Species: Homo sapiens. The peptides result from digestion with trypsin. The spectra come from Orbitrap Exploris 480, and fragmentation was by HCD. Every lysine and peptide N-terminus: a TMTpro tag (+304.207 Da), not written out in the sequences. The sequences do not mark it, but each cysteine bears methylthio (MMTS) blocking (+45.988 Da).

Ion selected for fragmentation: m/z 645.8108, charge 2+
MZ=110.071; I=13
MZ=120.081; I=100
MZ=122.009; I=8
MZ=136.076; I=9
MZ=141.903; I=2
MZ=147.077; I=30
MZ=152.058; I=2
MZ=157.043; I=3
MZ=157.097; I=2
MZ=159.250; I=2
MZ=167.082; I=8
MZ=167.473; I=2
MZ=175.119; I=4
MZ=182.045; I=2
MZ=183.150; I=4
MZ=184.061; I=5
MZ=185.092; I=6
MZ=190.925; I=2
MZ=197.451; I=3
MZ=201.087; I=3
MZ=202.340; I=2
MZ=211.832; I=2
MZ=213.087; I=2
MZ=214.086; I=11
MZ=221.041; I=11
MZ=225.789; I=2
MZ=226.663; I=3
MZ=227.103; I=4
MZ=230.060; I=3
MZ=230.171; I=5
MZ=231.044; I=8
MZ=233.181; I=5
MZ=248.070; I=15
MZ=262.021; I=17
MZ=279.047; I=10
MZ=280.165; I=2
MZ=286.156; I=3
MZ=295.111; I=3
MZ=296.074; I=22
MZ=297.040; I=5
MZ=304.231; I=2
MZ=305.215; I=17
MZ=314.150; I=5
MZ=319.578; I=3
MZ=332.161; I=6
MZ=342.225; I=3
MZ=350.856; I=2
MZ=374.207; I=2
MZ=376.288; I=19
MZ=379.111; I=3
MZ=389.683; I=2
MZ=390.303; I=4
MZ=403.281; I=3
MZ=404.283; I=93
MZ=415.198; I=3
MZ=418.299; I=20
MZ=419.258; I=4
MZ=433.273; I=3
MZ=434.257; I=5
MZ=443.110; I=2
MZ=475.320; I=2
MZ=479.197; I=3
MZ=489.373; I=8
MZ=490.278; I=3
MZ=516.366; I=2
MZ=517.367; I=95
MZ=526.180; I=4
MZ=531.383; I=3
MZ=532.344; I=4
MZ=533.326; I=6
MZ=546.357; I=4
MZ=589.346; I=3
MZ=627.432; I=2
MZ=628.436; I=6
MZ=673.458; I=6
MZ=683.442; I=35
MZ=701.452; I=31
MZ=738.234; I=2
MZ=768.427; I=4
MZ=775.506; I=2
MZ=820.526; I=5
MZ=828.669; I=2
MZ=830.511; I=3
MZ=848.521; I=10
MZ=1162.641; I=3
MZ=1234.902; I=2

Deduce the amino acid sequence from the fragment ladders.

Neutral precursor mass: 1289.607 Da, from m/z 645.8108 at charge 2+.

y series, read from the C-terminus, beginning at water plus a proton (19.018):
y1 147.077: +128.059 = Q
y2 296.074: +148.997 = C(+45.99)
y3 443.110: +147.036 = M(+15.99)
Subtracting the last y ion from MH+: 847.50 = a gap that this step does not resolve

b series (read from the N-terminus; start 1.007, a proton):
b1 404.283: +403.276 = V with the terminal +304.21
b2 517.367: +113.084 = L/I
b4 701.452: +184.085 = tentatively P + S, order unknown
b5 848.521: +147.069 = F
MH+ less water exceeds the last b ion by 424.08, corresponding to a gap that this step does not resolve

That gives VL[184.085]FM[+15.9949]CQ; these steps do not settle the rest. Read L as L or I.

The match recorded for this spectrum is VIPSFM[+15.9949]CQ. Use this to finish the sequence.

Gap 184.085 -> PS (184.085)
Its calculated mass is 1289.614 Da, and the precursor gives 1289.607.

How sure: 0.99
Fragment annotation: 147.08: y_1 | 296.07: y_2 | 443.11: y_3 | 404.28: b_1 | 517.37: b_2 | 701.45: b_4 | 848.52: b_5 | 279.05: y_2-NH3 | 379.11: y_3-CH4SO | 526.18: y_4-CH4SO | 683.44: b_4-H2O | 830.51: b_5-H2O | 376.29: a_1 | 489.37: a_2 | 673.46: a_4 | 820.53: a_5 | 157.10: int(PS-CO) | 167.08: int(PS-H2O) | 185.09: int(PS) | 295.11: int(FM[+15.9949]) | 297.04: int(M[+15.9949]C) | 314.15: int(PSF-H2O) | 332.16: int(PSF) | 479.20: int(PSFM[+15.9949]) | 120.08: immonium F | 305.22: tag ion